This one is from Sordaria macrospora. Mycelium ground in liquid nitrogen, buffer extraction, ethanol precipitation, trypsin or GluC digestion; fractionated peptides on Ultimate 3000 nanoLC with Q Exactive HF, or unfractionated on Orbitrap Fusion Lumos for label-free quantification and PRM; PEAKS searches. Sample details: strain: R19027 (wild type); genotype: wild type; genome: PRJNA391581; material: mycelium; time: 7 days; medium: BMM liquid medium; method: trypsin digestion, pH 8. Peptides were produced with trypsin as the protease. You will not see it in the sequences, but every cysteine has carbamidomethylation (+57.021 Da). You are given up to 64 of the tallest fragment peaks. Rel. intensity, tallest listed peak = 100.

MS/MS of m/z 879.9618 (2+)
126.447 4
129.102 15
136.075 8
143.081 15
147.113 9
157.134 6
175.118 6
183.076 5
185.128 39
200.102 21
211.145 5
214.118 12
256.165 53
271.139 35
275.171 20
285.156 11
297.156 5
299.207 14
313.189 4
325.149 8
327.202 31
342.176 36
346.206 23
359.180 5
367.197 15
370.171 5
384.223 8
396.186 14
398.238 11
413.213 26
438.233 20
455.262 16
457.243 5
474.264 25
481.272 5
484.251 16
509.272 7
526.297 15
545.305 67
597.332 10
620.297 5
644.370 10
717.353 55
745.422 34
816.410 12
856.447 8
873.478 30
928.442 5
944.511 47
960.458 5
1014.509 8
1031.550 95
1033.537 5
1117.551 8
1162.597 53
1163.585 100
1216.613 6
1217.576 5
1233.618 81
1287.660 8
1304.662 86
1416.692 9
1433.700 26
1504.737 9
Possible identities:
- IAAAQAAMSAQTVAQAGAK 99%
Mods: none; Molecular formula: C73H127N23O25S; Matched intensity: 70%; Backbone bonds with an ion: 16 of 18; Species: Sordaria macrospora
Annotated peaks: 129.102 y1-H2O, 143.081 internal AA, 147.113 y1, 157.134 a2, 185.128 b2, 200.102 internal AQ, 214.118 internal AAA, 256.165 b3, 271.139 internal AAQ, 275.171 y3, 299.207 a4, 327.202 b4, 342.176 internal AAAQ, 346.206 y4, 438.233 b5-NH3, 455.262 b5, 457.243 y5-NH3, 474.264 y5, 509.272 b6-NH3, 526.297 b6, 545.305 y6, 597.332 b7, 644.370 y7, 745.422 y8, 856.447 y9-NH3, 873.478 y9, 944.511 y10, 1014.509 b11, 1031.550 y11, 1162.597 y12, 1216.613 y13-NH3, 1233.618 y13, 1304.662 y14